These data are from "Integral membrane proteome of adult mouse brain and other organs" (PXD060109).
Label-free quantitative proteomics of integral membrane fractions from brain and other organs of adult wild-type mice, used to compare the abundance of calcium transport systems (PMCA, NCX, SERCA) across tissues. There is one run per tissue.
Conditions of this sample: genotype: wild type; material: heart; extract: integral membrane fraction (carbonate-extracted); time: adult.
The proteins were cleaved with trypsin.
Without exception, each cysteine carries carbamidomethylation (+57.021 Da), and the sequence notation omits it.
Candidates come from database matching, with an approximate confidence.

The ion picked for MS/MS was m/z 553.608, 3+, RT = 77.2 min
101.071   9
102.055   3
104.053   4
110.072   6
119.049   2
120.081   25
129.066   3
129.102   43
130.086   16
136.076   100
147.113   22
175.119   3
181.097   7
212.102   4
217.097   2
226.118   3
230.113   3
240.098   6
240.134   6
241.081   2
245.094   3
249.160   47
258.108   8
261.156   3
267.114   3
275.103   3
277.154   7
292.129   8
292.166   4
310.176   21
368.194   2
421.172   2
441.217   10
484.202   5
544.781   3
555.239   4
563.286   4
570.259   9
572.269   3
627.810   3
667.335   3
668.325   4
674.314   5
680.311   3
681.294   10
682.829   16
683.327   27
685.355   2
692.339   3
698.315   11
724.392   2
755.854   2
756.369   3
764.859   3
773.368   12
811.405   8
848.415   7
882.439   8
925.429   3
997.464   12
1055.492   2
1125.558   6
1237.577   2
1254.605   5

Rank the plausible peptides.
LYQEKDALQEMYK (confident, 99%)

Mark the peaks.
[(101.071, "immonium Q"), (102.055, "immonium E"), (104.053, "immonium M"), (129.102, "y1-H2O"), (130.086, "y1-NH3"), (136.076, "immonium Y"), (147.113, "y1"), (230.113, "internal QE-CO"), (240.098, "internal QE-H2O"), (249.160, "a2"), (258.108, "internal QE"), (277.154, "b2"), (292.129, "internal YQ"), (292.166, "y2-H2O"), (310.176, "y2"), (421.172, "internal YQE"), (441.217, "y3"), (563.286, "y9 2+"), (570.259, "y4"), (627.810, "y10 2+"), (680.311, "y5-H2O"), (681.294, "y5-NH3"), (682.829, "y11-H2O 2+"), (683.327, "y11-NH3 2+"), (698.315, "y5"), (764.859, "y12-NH3 2+"), (773.368, "y12 2+"), (811.405, "y6"), (848.415, "b7"), (882.439, "y7"), (997.464, "y8"), (1125.558, "y9"), (1237.577, "y10-NH3"), (1254.605, "y10")]

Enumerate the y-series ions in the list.
y1, y2, y3, y4, y5, y6, y7, y8, y9, y10 and y12.

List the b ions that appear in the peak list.
b2 and b7.

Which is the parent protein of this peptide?
1-acyl-sn-glycerol-3-phosphate acyltransferase gamma (Agpat3, Q9D517), residues 277 to 289.

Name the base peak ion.
m/z 136.076 is due to immonium Y, that is, the immonium ion of tyrosine.